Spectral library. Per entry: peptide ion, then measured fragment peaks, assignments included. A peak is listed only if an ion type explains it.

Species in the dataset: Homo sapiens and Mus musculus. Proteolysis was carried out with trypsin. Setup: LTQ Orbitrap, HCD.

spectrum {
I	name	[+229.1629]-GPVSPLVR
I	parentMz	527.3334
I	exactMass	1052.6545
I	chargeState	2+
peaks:
158.0921   154 "y1-NH3"
175.1185   879 "y1"
230.1698   1000 "intact tag"
257.1603   137 "y2-NH3"
259.1964   127 "a1"
274.1869   89 "y2"
287.1913   318 "b1"
298.1756   68 "internal-SPL"
455.3179   143 "a3"
467.2976   192 "y4-NH3"
483.3128   250 "b3"
484.3239   161 "y4"
542.3501   114 "a4"
552.3344   460 "b4-H2O"
570.3447   887 "b4"
752.4869   286 "a6"
767.4769   289 "y7"
780.4814   670 "b6"
851.5559   91 "a7"
879.5493   108 "b7"
}
Reliability: very high

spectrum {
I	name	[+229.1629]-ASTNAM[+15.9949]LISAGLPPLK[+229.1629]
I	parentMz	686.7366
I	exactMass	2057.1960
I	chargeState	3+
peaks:
183.1486   61 "internal-LP-CO"
201.1225   27 "internal-IS"
211.1432   26 "internal-LP"
216.0969   43 "internal-TN"
230.1695   298 "intact tag"
293.7091   165 "y3++"
301.2066   28 "b1"
329.1807   24 "internal-ISAG"
342.2355   226 "y4++"
376.2750   350 "y1"
489.2863   41 "b3"
489.3588   152 "y2"
575.3336   22 "a4"
586.4113   419 "y3"
603.3286   200 "b4"
646.3706   41 "a5"
674.3649   465 "b5"
683.4636   1000 "y4"
757.4024   132 "b6-CH4SO"
821.4002   529 "b6"
853.5690   45 "y6"
870.4841   108 "b7-CH4SO"
906.4885   36 "a7"
934.4844   271 "b7"
983.5691   58 "b8-CH4SO"
1011.6384   34 "y8"
1047.5682   45 "b8"
1198.6610   55 "b11-CH4SO"
1262.6577   41 "b11"
}
Reliability: very high

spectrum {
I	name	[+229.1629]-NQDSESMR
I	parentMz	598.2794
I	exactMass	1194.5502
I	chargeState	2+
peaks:
112.0868   118 "imm R-NH3"
158.0921   348 "y1-NH3"
175.1185   1000 "y1"
191.0846   98 "internal-SM-CO"
199.0709   72 "internal-SE-H2O"
217.0813   84 "internal-SE"
219.0793   74 "internal-SM"
230.1698   696 "intact tag"
289.1325   147 "y2-NH3"
306.1586   78 "y2"
316.2177   88 "a1"
344.2130   223 "b1"
376.1644   106 "y3-NH3"
393.1907   304 "y3"
444.2768   63 "a2"
472.2718   143 "b2"
587.2986   576 "b3"
589.2767   68 "precursor-H2O++"
589.7686   88 "precursor-NH3++"
609.2648   639 "y5"
656.3184   74 "b4-H2O"
674.3300   213 "b4"
724.2902   68 "y6"
775.3770   199 "a5"
803.3724   393 "b5"
852.3492   130 "y7"
862.4091   110 "a6"
872.3937   119 "b6-H2O"
890.4045   262 "b6"
}
Reliability: very high

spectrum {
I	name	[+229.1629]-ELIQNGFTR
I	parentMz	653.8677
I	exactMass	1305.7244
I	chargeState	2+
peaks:
112.0867   63 "imm R-NH3"
120.0806   312 "imm F"
158.0922   186 "y1-NH3"
175.1187   639 "y1"
230.1698   1000 "intact tag"
259.1398   177 "y2-NH3"
331.2176   242 "a1"
359.2125   524 "b1"
444.3015   137 "a2"
472.2965   538 "b2"
480.2559   74 "y4"
557.3854   98 "a3"
577.2721   89 "y5-NH3"
585.3804   465 "b3"
594.2988   93 "y5"
644.8635   70 "precursor-H2O++"
645.3563   68 "precursor-NH3++"
713.4387   271 "b4"
722.3573   140 "y6"
827.4810   146 "b5"
835.4412   158 "y7"
884.5023   272 "b6"
948.5248   327 "y8"
}
Reliability: very high